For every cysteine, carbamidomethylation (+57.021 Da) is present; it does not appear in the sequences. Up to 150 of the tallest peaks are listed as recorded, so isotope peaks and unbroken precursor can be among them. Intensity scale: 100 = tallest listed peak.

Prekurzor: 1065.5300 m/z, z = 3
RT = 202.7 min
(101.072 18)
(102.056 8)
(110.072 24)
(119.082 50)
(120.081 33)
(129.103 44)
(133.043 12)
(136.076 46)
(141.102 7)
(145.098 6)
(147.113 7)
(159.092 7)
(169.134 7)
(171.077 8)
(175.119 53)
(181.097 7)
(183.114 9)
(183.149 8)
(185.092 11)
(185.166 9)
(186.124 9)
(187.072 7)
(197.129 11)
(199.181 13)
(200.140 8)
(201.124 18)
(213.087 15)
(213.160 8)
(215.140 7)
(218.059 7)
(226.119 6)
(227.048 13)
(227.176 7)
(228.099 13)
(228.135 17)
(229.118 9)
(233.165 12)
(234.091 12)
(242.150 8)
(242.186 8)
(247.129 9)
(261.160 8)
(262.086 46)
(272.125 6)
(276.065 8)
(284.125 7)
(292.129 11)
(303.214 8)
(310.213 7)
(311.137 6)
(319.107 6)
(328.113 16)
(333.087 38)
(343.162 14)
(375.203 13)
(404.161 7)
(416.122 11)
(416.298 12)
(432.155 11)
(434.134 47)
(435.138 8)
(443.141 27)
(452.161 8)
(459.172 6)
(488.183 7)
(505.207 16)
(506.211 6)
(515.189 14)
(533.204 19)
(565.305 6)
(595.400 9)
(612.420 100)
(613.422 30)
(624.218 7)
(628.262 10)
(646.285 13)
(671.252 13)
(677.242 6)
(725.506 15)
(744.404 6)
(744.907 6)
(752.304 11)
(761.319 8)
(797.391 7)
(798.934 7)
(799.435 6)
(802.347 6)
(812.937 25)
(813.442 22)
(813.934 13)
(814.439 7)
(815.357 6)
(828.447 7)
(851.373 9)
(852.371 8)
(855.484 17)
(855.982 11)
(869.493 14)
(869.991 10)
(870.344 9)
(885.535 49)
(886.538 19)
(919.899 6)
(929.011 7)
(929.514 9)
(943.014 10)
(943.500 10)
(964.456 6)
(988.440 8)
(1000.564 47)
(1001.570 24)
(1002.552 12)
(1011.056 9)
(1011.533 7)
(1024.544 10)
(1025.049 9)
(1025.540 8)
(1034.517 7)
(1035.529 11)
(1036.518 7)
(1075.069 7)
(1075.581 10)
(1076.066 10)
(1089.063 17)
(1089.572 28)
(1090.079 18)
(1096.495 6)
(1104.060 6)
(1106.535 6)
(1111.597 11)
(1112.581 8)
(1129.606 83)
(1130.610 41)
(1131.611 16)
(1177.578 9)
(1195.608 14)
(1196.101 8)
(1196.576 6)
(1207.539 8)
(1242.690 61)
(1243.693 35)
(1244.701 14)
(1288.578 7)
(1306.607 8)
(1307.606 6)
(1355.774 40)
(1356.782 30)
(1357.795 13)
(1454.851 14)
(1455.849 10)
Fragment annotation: 175.12 [y1], 303.21 [y2], 416.30 [y3], 612.42 [y5], 725.51 [y6], 885.54 [y7], 1000.56 [y8], 1129.61 [y9], 565.31 [y9++], 1242.69 [y10], 1355.77 [y11], 1454.85 [y12], 262.09 [b2], 319.11 [b3], 434.13 [b4], 533.20 [b5], 646.29 [b6], 761.32 [b7], 988.44 [b9], 1288.58 [b12], 919.90 [b16++], 200.14 [y3-NH3++], 595.40 [y5-NH3], 1111.60 [y9-H2O], 1112.58 [y9-NH3], 416.12 [b4-H2O], 515.19 [b5-H2O], 234.09 [a2], 505.21 [a5], 169.13 [int. PV-CO], 185.17 [int. VL-CO], 186.12 [int. KG], 197.13 [int. PV], 199.18 [int. LI-CO], 201.12 [int. LD-CO], 213.16 [int. VL], 218.06 [int. CG], 227.18 [int. LI], 228.14 [int. NL], 229.12 [int. LD], 242.19 [int. LK], 272.13 [int. GDV], 276.07 [int. DC], 292.13 [int. YQ], 310.21 [int. IPV], 333.09 [int. CGD], 343.16 [int. LDN], 432.16 [int. CGDV], 452.16 [int. CYQ], 101.07 [immonium Q], 102.06 [immonium E], 133.04 [immonium C(cam)], 136.08 [immonium Y], 435.14 [b4 13C], 506.21 [a5 13C], 613.42 [y5 13C], 886.54 [y7 13C], 1001.57 [y8 13C], 1130.61 [y9 13C], 1131.61 [y9 13C2], 1243.69 [y10 13C], 1244.70 [y10 13C2], 1356.78 [y11 13C], 1357.80 [y11 13C2], 1455.85 [y12 13C]
Assignment: TCGDVLDNLKGDCYQVLIEDCIPVLKR via the M+1 peak (very likely, 90%)
Modified residues: only the fixed ones
Elemental formula: C136H225N37O45S3
Backbone bonds with an ion: 19 of 26
Organism: Homo sapiens
Measured neutral mass: 3193.568 Da (M+1 peak)

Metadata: The biological source of the sample is Homo sapiens. Proteolysis was carried out with trypsin. The peptide ions were fragmented by HCD.